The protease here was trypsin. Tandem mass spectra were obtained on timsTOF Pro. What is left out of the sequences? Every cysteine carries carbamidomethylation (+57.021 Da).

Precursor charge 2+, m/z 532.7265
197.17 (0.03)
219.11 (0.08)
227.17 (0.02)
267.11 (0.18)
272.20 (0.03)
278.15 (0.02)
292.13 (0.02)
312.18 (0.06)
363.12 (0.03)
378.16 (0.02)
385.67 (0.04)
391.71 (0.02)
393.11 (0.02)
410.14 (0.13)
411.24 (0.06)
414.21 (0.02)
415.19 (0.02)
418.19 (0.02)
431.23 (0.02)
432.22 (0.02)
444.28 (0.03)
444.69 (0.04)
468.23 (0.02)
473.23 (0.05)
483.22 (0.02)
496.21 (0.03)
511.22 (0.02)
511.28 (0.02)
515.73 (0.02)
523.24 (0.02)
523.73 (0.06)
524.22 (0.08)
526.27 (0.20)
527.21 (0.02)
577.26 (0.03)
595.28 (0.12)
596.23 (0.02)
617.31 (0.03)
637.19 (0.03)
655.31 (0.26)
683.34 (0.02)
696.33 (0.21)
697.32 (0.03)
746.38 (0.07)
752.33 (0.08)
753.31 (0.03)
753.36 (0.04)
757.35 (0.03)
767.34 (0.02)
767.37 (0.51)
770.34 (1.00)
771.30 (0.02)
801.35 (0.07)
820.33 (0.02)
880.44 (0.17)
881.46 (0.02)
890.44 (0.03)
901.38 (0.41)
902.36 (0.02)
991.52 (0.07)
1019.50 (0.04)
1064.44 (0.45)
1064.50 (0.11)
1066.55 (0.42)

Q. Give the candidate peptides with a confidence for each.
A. YMDEDVHR - 0.99

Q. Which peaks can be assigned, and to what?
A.
  312.18 y2
  411.24 y3
  526.27 y4
  655.31 y5
  770.34 y6
  385.67 y6^2+
  901.38 y7
  410.14 b3
  752.33 y6-H2O
  753.31 y6-NH3
  267.11 a2
  524.22 parent-NH3^2+
  1064.44 parent

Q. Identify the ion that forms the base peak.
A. What appears at m/z 770.34 is y6, namely the last 6 residues (DEDVHR), charge 1+.

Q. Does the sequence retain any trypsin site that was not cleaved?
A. No missed cleavages.